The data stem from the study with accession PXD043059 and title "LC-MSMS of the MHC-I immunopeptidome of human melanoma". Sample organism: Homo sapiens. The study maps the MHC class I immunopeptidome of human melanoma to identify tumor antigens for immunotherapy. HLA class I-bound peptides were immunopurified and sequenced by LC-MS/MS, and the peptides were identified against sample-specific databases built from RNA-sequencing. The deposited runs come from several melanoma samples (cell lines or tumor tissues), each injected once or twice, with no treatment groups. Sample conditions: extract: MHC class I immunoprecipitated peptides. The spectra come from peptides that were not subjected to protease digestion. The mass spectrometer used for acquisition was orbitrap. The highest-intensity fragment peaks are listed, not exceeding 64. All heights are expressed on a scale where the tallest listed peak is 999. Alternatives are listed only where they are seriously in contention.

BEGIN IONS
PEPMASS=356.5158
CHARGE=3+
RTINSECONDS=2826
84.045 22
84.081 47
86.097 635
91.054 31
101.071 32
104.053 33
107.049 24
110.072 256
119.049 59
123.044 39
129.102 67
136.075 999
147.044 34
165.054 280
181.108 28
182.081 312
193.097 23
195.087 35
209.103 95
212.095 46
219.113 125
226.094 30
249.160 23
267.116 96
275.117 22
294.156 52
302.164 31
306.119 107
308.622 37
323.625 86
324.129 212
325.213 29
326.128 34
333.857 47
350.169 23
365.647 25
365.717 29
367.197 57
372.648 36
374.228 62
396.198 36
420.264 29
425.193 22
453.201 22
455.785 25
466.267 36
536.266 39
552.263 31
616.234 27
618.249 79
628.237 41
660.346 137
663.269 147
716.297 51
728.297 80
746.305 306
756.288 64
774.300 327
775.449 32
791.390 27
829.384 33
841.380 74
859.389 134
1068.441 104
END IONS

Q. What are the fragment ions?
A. 182.081 y1 | 367.197 y3 | 466.267 y4 | 302.164 y5^2+ | 660.346 y6 | 791.390 y7 | 396.198 y7^2+ | 350.169 y3-17 | 249.160 a2 | 195.087 GH internal | 294.156 GHV internal | 326.128 MGH internal | 425.193 MGHV internal | 84.081 K-17 immonium | 86.097 L/I immonium | 104.053 M immonium | 110.072 H immonium | 136.075 Y immonium

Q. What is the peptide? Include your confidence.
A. IYMGHVKGY
Est. probability: 99%
Next best: none in contention